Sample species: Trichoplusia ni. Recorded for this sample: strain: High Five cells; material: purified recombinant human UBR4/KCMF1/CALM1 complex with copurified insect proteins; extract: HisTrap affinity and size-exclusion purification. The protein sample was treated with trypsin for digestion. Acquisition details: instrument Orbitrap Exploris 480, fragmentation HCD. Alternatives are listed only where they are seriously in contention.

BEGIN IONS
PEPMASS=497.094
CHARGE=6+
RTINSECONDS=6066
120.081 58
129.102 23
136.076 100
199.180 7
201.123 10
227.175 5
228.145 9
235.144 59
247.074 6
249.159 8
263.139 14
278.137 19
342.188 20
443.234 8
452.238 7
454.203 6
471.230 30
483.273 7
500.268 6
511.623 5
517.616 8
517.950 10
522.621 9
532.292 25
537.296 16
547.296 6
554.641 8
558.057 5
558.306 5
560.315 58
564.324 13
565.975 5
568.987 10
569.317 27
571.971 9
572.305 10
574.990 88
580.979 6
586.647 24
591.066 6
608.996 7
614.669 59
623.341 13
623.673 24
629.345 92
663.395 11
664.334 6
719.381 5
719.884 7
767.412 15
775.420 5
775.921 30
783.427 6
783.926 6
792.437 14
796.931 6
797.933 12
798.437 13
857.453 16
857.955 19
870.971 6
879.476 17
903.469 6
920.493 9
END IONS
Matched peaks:
F immonium: 120.081
y(1)-H2O: 129.102
b(2): 228.145
b(3): 342.188
a(4): 443.234
y(7)-NH3²⁺: 452.238
b(4)-NH3: 454.203
b(4): 471.230
y(4)-NH3: 547.296
y(4): 564.324
y(5): 663.395
y(6): 792.437
y(15)-NH3²⁺: 870.971
y(7)-NH3: 903.469
y(7): 920.493
Top hit: RANEFMDLDKPARALDTLQEVFRNK, probability 0.90
Modifications: none; Elemental formula: C129H209N39O40S; Source protein: Eukaryotic translation initiation factor 3 subunit A (LOC113502878, A0A7E5WI27); Precursor neutral mass: 2976.520 Da; Stretches of unproven order: R1-A2, F5-L18, F22-K25